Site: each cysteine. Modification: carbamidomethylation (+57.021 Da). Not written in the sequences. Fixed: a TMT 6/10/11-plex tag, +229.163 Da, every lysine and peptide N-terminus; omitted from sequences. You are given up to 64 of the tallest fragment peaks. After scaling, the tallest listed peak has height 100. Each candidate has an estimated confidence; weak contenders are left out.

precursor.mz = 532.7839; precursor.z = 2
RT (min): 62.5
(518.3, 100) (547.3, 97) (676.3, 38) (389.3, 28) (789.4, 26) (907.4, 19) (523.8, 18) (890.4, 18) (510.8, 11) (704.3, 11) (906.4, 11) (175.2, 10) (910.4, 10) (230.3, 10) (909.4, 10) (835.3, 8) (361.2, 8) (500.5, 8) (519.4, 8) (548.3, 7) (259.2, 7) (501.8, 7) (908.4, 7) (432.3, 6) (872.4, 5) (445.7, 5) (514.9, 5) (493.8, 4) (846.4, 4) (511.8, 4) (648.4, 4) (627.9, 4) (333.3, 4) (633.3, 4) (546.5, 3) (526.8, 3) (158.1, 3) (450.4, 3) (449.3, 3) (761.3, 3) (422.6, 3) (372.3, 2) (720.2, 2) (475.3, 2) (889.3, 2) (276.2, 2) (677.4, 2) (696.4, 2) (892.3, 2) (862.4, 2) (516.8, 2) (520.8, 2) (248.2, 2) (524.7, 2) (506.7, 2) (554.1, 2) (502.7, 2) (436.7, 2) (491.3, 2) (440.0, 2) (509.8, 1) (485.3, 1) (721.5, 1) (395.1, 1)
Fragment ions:
175.2  y1
276.2  y2
389.3  y3
518.3  y4
633.3  y5
704.3  y6
361.2  b1
432.3  b2
547.3  b3
676.3  b4
789.4  b5
890.4  b6
158.1  y1-NH3
259.2  y2-NH3
372.3  y3-NH3
872.4  b6-H2O
333.3  a1
523.8  precursor-H2O²⁺
519.4  y4 isotope
548.3  b3 isotope
677.4  b4 isotope
Rank 1: MADELTR
Reliability: near certain
Mods: only the fixed ones
Monoisotopic mass: 1063.5535 Da
Backbone bonds with an ion: 6 of 6
From protein: RNA helicase (PAPYR_3459, A0ABQ8UQV3)
Position in protein: 423-429
Residues whose order the peaks leave open: none

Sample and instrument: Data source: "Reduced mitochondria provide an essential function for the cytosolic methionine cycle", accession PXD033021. Sampled organism(s): Paratrimastix pyriformis. Conditions of this sample: material: cells; tmt channels: differential centrifugation subcellular fractions (LOPIT). The digest was prepared with trypsin. These are CID spectra acquired on Orbitrap Fusion. Fragment masses are of low resolution, good to about 0.5 m/z.